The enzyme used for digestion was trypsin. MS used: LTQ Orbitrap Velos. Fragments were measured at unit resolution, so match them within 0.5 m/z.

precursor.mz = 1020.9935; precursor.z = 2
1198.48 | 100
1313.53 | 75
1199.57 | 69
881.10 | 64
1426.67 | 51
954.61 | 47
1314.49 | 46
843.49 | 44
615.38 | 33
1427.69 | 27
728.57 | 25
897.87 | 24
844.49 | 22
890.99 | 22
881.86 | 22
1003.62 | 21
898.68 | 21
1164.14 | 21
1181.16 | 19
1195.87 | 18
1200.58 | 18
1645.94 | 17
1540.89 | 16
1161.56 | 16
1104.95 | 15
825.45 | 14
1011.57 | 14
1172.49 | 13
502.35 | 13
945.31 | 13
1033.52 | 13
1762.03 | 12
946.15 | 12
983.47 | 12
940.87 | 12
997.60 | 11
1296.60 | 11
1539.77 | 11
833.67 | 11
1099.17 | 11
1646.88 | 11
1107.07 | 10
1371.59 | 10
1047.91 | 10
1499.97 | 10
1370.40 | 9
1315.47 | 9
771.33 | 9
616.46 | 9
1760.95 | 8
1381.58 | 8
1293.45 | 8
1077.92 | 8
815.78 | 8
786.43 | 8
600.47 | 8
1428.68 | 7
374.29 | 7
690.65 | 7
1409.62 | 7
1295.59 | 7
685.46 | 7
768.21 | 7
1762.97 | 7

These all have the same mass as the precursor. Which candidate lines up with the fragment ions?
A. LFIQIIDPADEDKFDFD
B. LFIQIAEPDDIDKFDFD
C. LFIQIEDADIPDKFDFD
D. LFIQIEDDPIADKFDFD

A = LFIQIIDPADEDKFDFD. Matching b and y ions: 18 for A, 13 for B, 12 for C and 12 for D.

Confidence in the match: 0.99
What each peak is:
b3 374.29
b4 502.35
b5 615.38
b5 M+1 616.46
b6 728.57
y6-H2O 768.21
y6 786.43
b7-H2O 825.45
b7 843.49
b7 M+1 844.49
b15(2+) 881.10
y15(2+) 890.99
b16(2+) 954.61
b9 1011.57
y10 1198.48
y10 M+1 1199.57
y11-H2O 1295.59
y11-NH3 1296.60
y11 1313.53
y11 M+1 1314.49
y12-NH3 1409.62
y12 1426.67
y12 M+1 1427.69
y13 1539.77
b14 1645.94
b14 M+1 1646.88
b15 1760.95